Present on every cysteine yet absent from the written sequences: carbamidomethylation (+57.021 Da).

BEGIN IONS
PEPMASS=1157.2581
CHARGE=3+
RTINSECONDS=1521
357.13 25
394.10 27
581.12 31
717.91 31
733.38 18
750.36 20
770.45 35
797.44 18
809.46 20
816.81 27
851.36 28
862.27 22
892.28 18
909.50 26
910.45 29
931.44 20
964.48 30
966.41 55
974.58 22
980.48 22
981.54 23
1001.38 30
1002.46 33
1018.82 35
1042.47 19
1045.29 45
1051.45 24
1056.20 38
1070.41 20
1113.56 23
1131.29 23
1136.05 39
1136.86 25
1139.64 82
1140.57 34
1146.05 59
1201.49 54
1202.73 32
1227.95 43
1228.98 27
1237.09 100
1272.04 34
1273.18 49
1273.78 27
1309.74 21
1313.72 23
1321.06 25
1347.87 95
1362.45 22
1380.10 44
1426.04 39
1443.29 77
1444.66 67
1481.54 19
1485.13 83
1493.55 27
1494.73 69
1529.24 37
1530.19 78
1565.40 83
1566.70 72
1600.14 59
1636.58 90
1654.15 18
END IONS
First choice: QAAAAATQTIAASQNAAISNKNPSAQQQLVQSCK (0.90)
Modifications: only the fixed ones
Elemental formula: C142H241N47O52S
Theoretical neutral mass: 3468.7379 Da
Cleavages seen: 10 of 33
Protein: Talin 2 (Tln2, D3ZA84)
Protein positions: 928-961
Organism: Rattus norvegicus
Neutral mass: 3468.752 Da
Stretches of unproven order: Q1-A3, T9-I10, S13-A16, A17-Q31, S32-K34
Annotated peaks:
y23^2: 1237.09
y27^2: 1443.29
y31^2: 1600.14
y22^2: 1201.49
y29^2: 1529.24
y24^2: 1272.04
y18^2: 1001.38
b10-NH3: 910.45
y28^2: 1493.55
y3: 394.10
b8^2: 357.13
b12-H2O: 1051.45
b11-NH3: 981.54
y7 or b19-H2O^2: 862.27
b11-H2O: 980.48
b9-NH3: 797.44

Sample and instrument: Sample species: Rattus norvegicus. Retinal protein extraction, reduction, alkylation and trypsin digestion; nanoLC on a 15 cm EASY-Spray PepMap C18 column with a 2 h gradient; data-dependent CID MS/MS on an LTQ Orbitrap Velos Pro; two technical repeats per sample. The protease here was trypsin. The spectra were recorded on LTQ Orbitrap Velos. The fragment scans are low resolution (about ±0.5 m/z).